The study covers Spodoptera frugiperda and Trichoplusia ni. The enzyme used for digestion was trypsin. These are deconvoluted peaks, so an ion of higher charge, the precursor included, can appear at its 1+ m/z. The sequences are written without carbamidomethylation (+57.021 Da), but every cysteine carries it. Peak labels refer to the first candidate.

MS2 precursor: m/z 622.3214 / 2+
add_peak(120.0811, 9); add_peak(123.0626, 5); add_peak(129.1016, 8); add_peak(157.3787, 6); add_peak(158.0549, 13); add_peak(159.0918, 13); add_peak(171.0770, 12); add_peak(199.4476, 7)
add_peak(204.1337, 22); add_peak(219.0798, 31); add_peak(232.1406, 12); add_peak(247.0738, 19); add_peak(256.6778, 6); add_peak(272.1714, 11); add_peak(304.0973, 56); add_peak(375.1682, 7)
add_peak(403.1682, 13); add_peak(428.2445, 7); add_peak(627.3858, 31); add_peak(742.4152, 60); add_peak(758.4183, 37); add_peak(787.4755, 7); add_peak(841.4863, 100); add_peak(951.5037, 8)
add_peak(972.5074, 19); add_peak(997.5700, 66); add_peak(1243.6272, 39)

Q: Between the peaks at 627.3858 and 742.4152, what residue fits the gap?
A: The match is aspartate (D): gap 115.0294, residue mass 115.0269.

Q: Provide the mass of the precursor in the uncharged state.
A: The m/z less the proton mass (1.00728), all multiplied by 2, is 1242.628 Da.

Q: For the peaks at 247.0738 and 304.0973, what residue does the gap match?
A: The gap comes to 57.0235. The residue that fits is glycine (G), residue mass 57.0215.

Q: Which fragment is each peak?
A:
| m/z | ion |
|---|---|
| 272.1714 | y2 |
| 627.3858 | y5 |
| 742.4152 | y6 |
| 841.4863 | y7 |
| 997.5700 | y9 |
| 247.0738 | b2 |
| 304.0973 | b3 |
| 403.1682 | b4 |
| 219.0798 | a2 |
| 375.1682 | a4 |

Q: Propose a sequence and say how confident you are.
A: DMGVVDEILPR, probability 0.99

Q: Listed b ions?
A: b2, b3 and b4.